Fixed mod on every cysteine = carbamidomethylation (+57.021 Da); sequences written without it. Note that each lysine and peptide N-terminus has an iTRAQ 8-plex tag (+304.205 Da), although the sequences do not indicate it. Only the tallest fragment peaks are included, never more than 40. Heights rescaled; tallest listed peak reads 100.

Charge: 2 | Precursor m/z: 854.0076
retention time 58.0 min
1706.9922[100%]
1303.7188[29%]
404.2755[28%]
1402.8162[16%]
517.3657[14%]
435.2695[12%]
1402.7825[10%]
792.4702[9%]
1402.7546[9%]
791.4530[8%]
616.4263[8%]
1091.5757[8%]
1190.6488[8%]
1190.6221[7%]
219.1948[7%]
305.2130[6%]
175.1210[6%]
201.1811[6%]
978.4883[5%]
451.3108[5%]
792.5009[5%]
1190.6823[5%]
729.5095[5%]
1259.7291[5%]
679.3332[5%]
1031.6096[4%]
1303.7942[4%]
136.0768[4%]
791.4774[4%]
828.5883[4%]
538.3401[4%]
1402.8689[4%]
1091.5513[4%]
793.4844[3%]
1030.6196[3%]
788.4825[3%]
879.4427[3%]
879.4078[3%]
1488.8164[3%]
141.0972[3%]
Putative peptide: VLVLVAEEDFLR (prob. 99%)
Mods: only the fixed ones
Chemical formula: C72[13C]7H131N18[15N]O22
Precursor mass error: +5.0 ppm
Share of listed intensity explained: 64%
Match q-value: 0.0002
Source protein: Alpha/beta hydrolase fold-3 domain-containing protein (Ahy_B10g103517, A0A444X3U8)
Protein positions: 237-248
Taxon: Arachis hypogaea
Residues the ladder does not order: A6-E7, E8-D9, F10-L11
Fragment annotation:
ion	m/z
y1	175.1210
intact tag	305.2130
b1	404.2755
y3	435.2695
b2	517.3657
b3	616.4263
y5	679.3332
b4	729.5095
b5	828.5883
y7	879.4078
y8	978.4883
y9	1091.5757
y10	1190.6488
y11	1303.7188
precursor	1706.9922

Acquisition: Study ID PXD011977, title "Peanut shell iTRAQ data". Derived from Arachis hypogaea. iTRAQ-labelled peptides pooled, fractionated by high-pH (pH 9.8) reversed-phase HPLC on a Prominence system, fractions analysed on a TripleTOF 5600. Experimental condition: run type: fraction series; material: shell; extract: high-pH reversed-phase peptide fraction; itraq channels: mixed treatment conditions. Peptides were generated by digestion with trypsin. For these measurements the instrument was TripleTOF 5600.